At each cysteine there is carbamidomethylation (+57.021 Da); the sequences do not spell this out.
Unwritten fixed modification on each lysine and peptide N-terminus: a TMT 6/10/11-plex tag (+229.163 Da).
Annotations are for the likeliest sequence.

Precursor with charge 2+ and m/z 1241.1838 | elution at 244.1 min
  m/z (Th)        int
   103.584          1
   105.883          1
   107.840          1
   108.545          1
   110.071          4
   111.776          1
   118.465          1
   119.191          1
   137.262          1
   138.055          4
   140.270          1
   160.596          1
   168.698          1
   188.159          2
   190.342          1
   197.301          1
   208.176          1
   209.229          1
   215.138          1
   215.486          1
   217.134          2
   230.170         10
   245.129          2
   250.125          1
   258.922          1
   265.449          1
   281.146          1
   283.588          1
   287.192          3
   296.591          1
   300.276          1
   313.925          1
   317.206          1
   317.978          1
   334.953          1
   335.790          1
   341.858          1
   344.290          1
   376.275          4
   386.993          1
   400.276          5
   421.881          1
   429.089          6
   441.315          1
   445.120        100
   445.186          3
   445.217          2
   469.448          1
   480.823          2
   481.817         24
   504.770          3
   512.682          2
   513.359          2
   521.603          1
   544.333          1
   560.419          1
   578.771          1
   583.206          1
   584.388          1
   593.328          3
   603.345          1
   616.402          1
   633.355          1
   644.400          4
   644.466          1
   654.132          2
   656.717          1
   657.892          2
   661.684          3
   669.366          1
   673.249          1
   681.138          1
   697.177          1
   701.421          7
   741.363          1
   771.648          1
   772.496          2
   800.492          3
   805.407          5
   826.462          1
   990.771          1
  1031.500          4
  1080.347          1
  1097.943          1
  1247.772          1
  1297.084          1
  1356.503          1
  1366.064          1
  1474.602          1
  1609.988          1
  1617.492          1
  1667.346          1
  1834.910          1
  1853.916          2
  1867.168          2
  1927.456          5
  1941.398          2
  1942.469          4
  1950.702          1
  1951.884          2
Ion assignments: 230.170 tag ion, 287.192 b1, 376.275 y1, 400.276 b2, 513.359 b3, 593.328 y3, 616.402 a4, 644.400 b4, 701.421 b5, 772.496 a6, 800.492 b6, 805.407 y5, 1031.500 y7
Rank 1: GILMGVPVPFPIPEPDGCK 85%
Modifications: only the fixed ones; Formula: C109[13C]8H187N23[15N]2O29S2; Bonds covered: 10 of 18; Taxon: Homo sapiens; Neutral mass: 2480.353 Da; Specificity: one end was not made by the enzyme; Residues whose order the peaks leave open: P7-I12, P13-E14, P15-D16, G17-C18

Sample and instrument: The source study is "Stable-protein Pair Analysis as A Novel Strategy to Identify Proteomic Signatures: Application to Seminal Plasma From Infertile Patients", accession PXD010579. The analysed material came from Homo sapiens. Conditions of this sample: material: seminal plasma. The proteins had been digested by trypsin. How were the spectra acquired? On LTQ Orbitrap Velos, using HCD.